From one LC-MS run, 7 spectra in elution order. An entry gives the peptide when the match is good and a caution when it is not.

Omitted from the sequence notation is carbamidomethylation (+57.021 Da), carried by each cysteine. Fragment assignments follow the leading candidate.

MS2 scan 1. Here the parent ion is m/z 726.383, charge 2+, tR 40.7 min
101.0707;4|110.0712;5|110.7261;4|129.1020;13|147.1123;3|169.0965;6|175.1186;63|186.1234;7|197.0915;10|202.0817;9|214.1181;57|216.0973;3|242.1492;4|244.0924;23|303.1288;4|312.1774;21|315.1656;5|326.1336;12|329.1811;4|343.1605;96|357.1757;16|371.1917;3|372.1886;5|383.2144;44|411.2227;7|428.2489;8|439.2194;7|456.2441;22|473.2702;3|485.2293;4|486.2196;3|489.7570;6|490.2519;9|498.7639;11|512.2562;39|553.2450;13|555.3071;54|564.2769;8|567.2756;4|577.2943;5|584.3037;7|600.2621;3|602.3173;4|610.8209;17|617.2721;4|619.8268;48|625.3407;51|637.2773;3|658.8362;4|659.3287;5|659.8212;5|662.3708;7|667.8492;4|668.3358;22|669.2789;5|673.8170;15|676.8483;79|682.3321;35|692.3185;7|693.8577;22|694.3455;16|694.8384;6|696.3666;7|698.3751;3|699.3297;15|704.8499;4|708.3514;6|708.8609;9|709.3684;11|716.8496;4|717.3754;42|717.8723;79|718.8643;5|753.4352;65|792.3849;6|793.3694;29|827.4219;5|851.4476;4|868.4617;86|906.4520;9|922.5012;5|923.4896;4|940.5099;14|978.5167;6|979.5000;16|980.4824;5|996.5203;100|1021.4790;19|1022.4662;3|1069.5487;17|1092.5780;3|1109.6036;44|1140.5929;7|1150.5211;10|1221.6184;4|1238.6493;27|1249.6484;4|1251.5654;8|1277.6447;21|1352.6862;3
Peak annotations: y1 +R = 175.1186, y2 +H = 312.1774, y3 +A = 383.2144, y4 +E = 512.2562, y5 +L = 625.3407, y6 +K = 753.4352, y7 +D = 868.4617, y8 +Q = 996.5203, y8^2+ = 498.7639, y9 +L = 1109.6036, y9^2+ = 555.3071, y10 +E = 1238.6493, y10^2+ = 619.8268, y11 +N = 1352.6862, y11^2+ = 676.8483, b2 +VN = 214.1181, b3 +E = 343.1605, b4 +L = 456.2441, b5 +Q = 584.3037, b6 +D = 699.3297, b7 +K = 827.4219, b8 +L = 940.5099, b9 +E = 1069.5487, b10 +A = 1140.5929, b11 +H = 1277.6447, y8-H2O = 978.5167, y8-NH3 = 979.5000, y8-H2O^2+ = 489.7570, y8-NH3^2+ = 490.2519, y9-NH3 = 1092.5780, y10-NH3 = 1221.6184, y10-H2O^2+ = 610.8209, y11-H2O^2+ = 667.8492, y11-NH3^2+ = 668.3358, b2-NH3 = 197.0915, b3-NH3 = 326.1336, b4-NH3 = 439.2194, b5-NH3 = 567.2756, b8-H2O = 922.5012, b8-NH3 = 923.4896, a2 = 186.1234, a3 = 315.1656, a4 = 428.2489, a11 = 1249.6484, precursor-H2O^2+ = 717.3754, precursor-NH3^2+ = 717.8723, int. NE-CO = 216.0973, int. LQ = 242.1492, int. NE = 244.0924, int. NEL = 357.1757, int. ELQ = 371.1917, int. QDK = 372.1886, int. ELQD = 486.2196, immonium Q = 101.0707, immonium H = 110.0712
Leading candidate: VNELQDKLEAHR
Certainty: confident
Monoisotopic mass: 1450.7528 Da
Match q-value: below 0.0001
Species: Bacteroides intestinalis

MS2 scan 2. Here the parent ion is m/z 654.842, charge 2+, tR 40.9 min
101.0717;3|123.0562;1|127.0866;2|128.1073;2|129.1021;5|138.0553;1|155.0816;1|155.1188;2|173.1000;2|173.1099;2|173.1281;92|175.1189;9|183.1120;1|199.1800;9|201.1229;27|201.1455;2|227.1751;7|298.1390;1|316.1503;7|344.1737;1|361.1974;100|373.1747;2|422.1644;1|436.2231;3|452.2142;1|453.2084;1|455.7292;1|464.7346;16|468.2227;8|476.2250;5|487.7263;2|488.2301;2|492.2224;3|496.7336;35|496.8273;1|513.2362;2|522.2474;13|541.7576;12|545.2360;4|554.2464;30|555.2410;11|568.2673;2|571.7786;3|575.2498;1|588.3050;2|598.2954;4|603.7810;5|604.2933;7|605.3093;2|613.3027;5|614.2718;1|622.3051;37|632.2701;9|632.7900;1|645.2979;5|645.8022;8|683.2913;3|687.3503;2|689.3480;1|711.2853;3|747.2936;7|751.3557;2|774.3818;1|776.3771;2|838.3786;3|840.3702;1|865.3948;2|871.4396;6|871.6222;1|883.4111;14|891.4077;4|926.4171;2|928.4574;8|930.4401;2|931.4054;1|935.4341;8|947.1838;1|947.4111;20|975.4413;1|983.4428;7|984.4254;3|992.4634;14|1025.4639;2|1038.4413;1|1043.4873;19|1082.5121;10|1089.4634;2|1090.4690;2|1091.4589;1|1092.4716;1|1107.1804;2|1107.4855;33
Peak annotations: y1 +R = 175.1189, y3 +YD = 453.2084, y5 +EE = 711.2853, y7 +SK = 926.4171, y8 +G = 983.4428, y8^2+ = 492.2224, y9 +V = 1082.5121, y9^2+ = 541.7576, y10^2+ +I = 598.2954, b2 +II = 227.1751, a2 = 199.1800
Leading candidate: IIVGSKEEYDR
Certainty: tentative
Alternatives: LIVGSKEEYDR [tentative]
Leucine and isoleucine cannot be told apart here.

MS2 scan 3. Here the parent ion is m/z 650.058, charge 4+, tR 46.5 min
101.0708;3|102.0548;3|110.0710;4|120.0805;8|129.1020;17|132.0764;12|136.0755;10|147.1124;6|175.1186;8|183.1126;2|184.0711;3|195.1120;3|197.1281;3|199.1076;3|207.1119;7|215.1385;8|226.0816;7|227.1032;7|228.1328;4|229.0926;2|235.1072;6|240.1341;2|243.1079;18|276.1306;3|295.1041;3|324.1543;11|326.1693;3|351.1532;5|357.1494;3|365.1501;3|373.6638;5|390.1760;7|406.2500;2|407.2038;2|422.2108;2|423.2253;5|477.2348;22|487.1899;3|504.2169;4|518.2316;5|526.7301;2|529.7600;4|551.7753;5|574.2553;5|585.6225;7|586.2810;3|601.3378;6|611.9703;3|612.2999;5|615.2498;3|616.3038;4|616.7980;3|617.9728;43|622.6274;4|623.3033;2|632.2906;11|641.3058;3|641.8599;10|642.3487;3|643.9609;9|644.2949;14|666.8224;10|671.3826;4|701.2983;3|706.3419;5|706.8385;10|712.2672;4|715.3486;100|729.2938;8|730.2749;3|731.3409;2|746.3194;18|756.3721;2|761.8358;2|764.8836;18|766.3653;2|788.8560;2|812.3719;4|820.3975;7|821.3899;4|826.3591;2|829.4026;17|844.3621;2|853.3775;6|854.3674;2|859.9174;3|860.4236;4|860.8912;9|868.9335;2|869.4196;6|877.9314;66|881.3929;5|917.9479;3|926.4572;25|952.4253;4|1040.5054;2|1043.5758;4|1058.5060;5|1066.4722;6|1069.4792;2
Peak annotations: y1 +R = 175.1186, y9^2+ = 551.7753, y10^2+ +E = 616.3038, y11^2+ +T = 666.8224, y12^2+ +P = 715.3486, y12^3+ = 477.2348, y13^2+ +V = 764.8836, y14^2+ +E = 829.4026, y15^2+ +P = 877.9314, y15^3+ = 585.6225, y16^2+ +P = 926.4572, y16^3+ = 617.9728, y18^2+ +NN = 1040.5054, b2 +NQ = 243.1079, b3 +F = 390.1760, b4 +Q = 518.2316, b6 +NN = 746.3194, y12-H2O^2+ = 706.3419, y12-NH3^2+ = 706.8385, y13-NH3^2+ = 756.3721, y14-H2O^2+ = 820.3975, y15-NH3^2+ = 869.4196, y16-NH3^2+ = 917.9479, b2-NH3 = 226.0816, b5-NH3 = 615.2498, b6-NH3 = 729.2938, int. PP = 195.1120, int. VP = 197.1281, int. PT = 199.1076, int. PE = 227.1032, int. NN = 229.0926, int. PPE = 324.1543, int. PEV = 326.1693, int. QNN = 357.1494, int. SYR = 407.2038, int. PPEV = 423.2253, int. FQNN = 504.2169, immonium Q = 101.0708, immonium E = 102.0548, immonium H = 110.0710, immonium F = 120.0805, immonium Y = 136.0755
Leading candidate: NQFQNNPPEVPTENNHVGSYRR
Certainty: confident
Monoisotopic mass: 2596.2167 Da
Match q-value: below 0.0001

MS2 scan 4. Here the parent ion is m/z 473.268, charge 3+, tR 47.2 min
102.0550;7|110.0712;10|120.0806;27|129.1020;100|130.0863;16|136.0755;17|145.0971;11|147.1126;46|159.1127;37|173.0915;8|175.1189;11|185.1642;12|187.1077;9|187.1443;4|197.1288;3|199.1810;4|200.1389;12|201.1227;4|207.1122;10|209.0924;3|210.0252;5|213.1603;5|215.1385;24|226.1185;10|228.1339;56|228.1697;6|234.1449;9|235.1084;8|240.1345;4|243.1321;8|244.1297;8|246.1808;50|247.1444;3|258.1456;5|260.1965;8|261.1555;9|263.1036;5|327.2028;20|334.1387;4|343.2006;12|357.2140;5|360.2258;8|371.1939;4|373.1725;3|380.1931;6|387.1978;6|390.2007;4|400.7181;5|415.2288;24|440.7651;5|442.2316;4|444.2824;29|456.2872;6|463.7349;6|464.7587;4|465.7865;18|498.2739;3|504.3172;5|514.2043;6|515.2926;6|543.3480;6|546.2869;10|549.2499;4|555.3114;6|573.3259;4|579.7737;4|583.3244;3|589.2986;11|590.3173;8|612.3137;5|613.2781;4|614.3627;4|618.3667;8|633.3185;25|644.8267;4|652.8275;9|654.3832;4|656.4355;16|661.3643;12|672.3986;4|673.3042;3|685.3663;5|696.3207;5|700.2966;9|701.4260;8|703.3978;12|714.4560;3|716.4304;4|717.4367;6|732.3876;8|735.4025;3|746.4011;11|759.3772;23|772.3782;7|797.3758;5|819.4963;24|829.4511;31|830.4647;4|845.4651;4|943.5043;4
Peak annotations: y1 +K = 147.1126, y3 +NE = 390.2007, y5 +GV = 546.2869, y6 +S = 633.3185, y7 +L = 746.4011, y8 +V = 845.4651, b2 +EK = 258.1456, b5 +TTI = 573.3259, b6 +V = 672.3986, y1-H2O = 129.1020, y1-NH3 = 130.0863, y3-NH3 = 373.1725, b2-H2O = 240.1345, b4-H2O = 442.2316, b5-H2O = 555.3114, b6-H2O = 654.3832, a1 = 102.0550
Leading candidate: EKTTIVLSGVNEK
Certainty: fairly confident
Monoisotopic mass: 1416.7824 Da
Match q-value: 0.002

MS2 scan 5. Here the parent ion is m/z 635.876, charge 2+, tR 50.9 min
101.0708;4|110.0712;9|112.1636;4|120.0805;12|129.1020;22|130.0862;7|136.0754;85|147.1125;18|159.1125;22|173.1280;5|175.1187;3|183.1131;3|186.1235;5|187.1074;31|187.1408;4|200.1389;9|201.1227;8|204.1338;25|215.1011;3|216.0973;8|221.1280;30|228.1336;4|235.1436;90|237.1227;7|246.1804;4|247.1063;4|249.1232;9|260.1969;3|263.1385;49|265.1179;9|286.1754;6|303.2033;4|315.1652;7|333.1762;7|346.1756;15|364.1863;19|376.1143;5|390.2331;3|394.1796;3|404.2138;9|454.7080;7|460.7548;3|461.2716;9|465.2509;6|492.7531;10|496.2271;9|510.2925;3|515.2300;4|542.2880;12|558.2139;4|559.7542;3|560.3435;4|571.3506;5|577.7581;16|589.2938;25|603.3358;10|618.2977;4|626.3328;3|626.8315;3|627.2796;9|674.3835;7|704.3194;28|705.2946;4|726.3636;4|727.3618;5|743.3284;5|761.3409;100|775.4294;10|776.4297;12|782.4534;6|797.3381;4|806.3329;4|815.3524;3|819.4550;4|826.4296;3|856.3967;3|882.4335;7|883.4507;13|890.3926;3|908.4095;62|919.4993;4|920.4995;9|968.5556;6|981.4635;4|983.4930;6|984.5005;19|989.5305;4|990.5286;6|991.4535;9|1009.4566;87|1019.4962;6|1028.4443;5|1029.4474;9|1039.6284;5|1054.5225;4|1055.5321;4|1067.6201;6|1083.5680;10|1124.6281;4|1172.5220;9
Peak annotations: y1 +K = 147.1125, y2 +G = 204.1338, y3 +V = 303.2033, y4 +S = 390.2331, y6 +NV = 603.3358, b7 = 782.4534, b9 +VS = 968.5556, b10 +V = 1067.6201, b11 +G = 1124.6281, y1-H2O = 129.1020, y1-NH3 = 130.0862, y2-H2O = 186.1235, y2-NH3 = 187.1074, y3-NH3 = 286.1754, a10 = 1039.6284
Leading candidate: RISPTLNVSVGK
Certainty: fairly confident
Monoisotopic mass: 1269.7405 Da
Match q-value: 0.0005
Probable second peptide in the scan: NLCHSTTVDVTNVSQVK, charge 3, m/z 634.65; its peaks: b2 = 228.1336, y2 = 246.1804, y4 = 461.2716, y6 = 674.3835, y7 = 775.4294, y9 = 989.5305, b9 = 1028.4443

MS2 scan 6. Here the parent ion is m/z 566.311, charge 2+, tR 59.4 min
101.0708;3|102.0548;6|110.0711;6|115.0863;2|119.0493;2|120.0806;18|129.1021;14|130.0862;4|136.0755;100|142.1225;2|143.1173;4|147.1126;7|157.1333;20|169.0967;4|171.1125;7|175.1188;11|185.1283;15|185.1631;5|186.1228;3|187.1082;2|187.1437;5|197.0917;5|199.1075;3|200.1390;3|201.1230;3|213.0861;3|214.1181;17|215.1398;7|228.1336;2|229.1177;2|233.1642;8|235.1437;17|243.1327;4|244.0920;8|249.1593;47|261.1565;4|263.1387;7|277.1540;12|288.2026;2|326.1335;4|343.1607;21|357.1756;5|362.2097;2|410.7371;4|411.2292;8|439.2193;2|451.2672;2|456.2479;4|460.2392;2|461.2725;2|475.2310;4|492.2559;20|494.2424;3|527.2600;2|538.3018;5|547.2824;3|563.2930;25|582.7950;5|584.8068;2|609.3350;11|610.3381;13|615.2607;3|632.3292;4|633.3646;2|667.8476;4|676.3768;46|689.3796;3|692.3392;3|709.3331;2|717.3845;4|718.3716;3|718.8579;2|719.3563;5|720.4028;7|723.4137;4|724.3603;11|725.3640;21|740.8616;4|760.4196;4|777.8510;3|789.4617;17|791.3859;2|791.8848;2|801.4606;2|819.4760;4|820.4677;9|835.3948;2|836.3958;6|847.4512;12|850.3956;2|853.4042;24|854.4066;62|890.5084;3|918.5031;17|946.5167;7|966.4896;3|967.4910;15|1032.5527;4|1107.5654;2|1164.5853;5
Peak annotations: y1 +R = 175.1188, y4 +PYG = 492.2559, y5 +A = 563.2930, y6 +L = 676.3768, y7 +I = 789.4617, y8 +E = 918.5031, y9 +N = 1032.5527, b2 +VN = 214.1181, b3 +E = 343.1607, b4 +I = 456.2479, y4-NH3 = 475.2310, b2-NH3 = 197.0917, b3-NH3 = 326.1335, b4-NH3 = 439.2193, a2 = 186.1228, int. NEI = 357.1756, immonium E = 102.0548, immonium Y = 136.0755
Leading candidate: VNEILAPYGR
Certainty: confident
Monoisotopic mass: 1130.6084 Da
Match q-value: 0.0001
Probable second peptide in the scan: YLEDASYLR, charge 2, m/z 565.28; its peaks: b2 = 277.1540, y2 = 288.2026, y3 = 451.2672, y4 = 538.3018, y5 = 609.3350, y6 = 724.3603, y7 = 853.4042, y8 = 966.4896

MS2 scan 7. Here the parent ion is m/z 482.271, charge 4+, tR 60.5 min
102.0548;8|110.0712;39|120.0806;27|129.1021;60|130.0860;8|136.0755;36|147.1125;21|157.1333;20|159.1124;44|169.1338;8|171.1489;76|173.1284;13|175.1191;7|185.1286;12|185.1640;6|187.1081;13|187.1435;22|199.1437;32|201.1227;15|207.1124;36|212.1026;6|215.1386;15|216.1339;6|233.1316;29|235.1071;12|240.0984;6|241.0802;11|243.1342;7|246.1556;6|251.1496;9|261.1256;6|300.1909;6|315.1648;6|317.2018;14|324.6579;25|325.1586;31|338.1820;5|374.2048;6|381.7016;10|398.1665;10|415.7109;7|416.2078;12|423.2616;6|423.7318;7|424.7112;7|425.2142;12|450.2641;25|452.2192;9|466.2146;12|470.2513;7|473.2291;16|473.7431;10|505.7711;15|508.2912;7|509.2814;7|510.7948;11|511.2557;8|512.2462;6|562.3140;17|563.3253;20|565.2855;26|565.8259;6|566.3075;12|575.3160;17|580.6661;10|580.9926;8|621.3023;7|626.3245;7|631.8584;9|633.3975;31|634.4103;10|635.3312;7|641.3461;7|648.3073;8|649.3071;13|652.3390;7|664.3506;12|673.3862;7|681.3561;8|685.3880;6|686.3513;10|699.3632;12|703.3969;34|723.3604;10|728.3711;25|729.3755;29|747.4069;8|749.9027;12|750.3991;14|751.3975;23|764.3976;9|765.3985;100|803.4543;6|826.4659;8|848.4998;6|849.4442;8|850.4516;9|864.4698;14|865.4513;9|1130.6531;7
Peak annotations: y1 +K = 147.1125, y6 = 626.3245, y9^2+ +NAK = 470.2513, y10^2+ +A = 505.7711, y11^2+ +L = 562.3140, y13^2+ +FV = 685.3880, y14^2+ +E = 749.9027, y16^3+ +LK = 580.6661, b2 +SV = 187.1081, b3 +L = 300.1909, y1-H2O = 129.1021, y1-NH3 = 130.0860, b8-NH3^2+ = 450.2641, a2 = 159.1124, immonium E = 102.0548, immonium H = 110.0712, immonium F = 120.0806, y14^2+ M+1 = 750.3991
Leading candidate: SVLKEFVLANAKDAGVHK
Certainty: fairly confident
Monoisotopic mass: 1925.0734 Da
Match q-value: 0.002
Probable second peptide in the scan: VVTVVGMMK, charge 2, m/z 482.27; its peaks: b2 = 199.1437, y4 = 466.2146, y5 = 565.2855, y6 = 664.3506, y7 = 765.3985, y8 = 864.4698

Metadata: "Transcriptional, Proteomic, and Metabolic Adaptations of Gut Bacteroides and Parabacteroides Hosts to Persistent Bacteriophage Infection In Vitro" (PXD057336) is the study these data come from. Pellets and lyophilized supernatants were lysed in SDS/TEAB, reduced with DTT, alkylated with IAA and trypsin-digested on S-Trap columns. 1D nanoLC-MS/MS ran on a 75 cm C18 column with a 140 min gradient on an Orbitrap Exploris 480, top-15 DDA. Enzymatic digestion was performed using trypsin. Recorded with HCD fragmentation (instrument: Orbitrap Exploris 480).